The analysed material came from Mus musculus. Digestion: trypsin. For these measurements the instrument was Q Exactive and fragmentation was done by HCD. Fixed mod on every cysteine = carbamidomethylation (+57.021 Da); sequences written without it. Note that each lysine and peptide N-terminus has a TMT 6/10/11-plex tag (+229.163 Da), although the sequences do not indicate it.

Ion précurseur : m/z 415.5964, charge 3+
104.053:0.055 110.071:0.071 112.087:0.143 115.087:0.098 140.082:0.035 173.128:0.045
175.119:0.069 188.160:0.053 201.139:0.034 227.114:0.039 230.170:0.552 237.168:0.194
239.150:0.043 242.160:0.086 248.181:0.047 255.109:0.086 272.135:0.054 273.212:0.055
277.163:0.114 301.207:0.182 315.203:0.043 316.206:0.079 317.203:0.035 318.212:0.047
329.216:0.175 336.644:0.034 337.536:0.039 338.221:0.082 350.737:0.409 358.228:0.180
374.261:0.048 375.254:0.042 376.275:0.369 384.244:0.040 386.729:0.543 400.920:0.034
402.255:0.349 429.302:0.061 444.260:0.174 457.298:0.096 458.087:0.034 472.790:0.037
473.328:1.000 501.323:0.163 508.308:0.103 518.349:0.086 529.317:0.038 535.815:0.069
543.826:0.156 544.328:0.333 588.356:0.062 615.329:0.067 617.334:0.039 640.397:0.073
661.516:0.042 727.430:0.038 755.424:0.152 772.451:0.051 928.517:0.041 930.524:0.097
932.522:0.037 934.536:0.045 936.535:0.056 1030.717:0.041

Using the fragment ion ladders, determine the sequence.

With a charge of 3+, the precursor at m/z 415.5964 amounts to 1243.767 Da as a neutral molecule.

y ions: C-terminus first, starting mass water plus a proton (19.018):
y1 376.275: +357.257 = K(+229.16)
y2 473.328: +97.053 = P
y3 588.356: +115.028 = D
Beyond the last y ion, up to the whole peptide (MH+): 656.42 = a gap, not read here

b series | from N-terminus | start H+ (1.007):
b1 301.207: +300.200 = A with the terminal +229.16
b2 402.255: +101.048 = T
b3 501.323: +99.068 = V
b5 772.451: +271.128 = a gap, perhaps D + R
MH+ less water exceeds the last b ion by 454.31, corresponding to a gap, perhaps K(+229.16) + P

b 501.323 plus y 588.356 differs from the neutral mass plus two protons by 156.10 = R

The peptide comes out as ATVRDPK, calculated mass 1243.765 Da.

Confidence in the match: secure, 99%
Fragment assignments: {"y1": 376.275, "y2": 473.328, "y2^2+": 237.168, "y3": 588.356, "y6^2+": 472.790, "b1": 301.207, "b2": 402.255, "b3": 501.323, "b4^2+": 329.216, "b5": 772.451, "b5^2+": 386.729, "y4-NH3": 727.430, "b2-H2O": 384.244, "b4-NH3": 640.397, "b5-NH3": 755.424, "a1": 273.212, "a2": 374.261, "internal-RD": 272.135, "imm(R-NH3)": 112.087, "intact tag": 230.170}